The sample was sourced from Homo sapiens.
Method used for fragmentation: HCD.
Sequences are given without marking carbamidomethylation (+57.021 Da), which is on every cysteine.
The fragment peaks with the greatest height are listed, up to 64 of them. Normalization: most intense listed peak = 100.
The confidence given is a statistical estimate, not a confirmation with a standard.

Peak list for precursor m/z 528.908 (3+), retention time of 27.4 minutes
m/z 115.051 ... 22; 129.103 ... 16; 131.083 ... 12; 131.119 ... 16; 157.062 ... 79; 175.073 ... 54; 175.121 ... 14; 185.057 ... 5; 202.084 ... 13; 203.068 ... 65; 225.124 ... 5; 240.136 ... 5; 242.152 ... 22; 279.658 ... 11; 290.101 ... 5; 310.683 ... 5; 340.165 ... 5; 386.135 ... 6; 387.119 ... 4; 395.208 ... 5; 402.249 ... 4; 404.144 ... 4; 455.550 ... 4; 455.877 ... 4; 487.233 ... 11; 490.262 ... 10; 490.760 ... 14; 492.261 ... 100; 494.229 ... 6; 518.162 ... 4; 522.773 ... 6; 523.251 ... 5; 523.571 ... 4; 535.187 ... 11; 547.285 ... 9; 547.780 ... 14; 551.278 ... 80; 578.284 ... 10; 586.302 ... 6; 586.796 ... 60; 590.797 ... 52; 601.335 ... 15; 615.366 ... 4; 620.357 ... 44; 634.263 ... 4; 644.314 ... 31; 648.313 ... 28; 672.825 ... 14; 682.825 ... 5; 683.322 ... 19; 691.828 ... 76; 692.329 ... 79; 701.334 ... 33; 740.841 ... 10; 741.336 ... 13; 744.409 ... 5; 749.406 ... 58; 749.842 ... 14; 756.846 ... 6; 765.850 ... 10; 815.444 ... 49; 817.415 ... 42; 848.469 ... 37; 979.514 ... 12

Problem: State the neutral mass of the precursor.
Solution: 1583.702 Da, where the mass equals 3 times (m/z − 1.00728).

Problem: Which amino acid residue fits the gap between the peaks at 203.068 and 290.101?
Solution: Gap 87.033: serine (S), residue mass 87.032.

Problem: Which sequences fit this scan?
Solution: SDSDSNMVEKPYGR
Probability: 99%

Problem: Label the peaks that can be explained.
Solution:
175.073: a2
175.121: y1
185.057: b2-H2O
202.084: SN internal
203.068: b2
290.101: b3
310.683: y5++
387.119: b4-H2O
395.208: y3
404.144: SDSN internal
490.262: y8++
492.261: y4
547.285: y9++
590.797: y10++
620.357: y5
648.313: y11++
682.825: y12-H2O++
683.322: y12-NH3++
691.828: y12++
692.329: y12++ iso1
749.406: y6
848.469: y7
979.514: y8

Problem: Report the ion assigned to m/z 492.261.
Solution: The peak at m/z 492.261 is assigned to y4, which represents the last 4 residues (PYGR), charge 1+.

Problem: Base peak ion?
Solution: That peak, m/z 492.261, is y4: the last 4 residues (PYGR), charge 1+.

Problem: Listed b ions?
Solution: b2 and b3.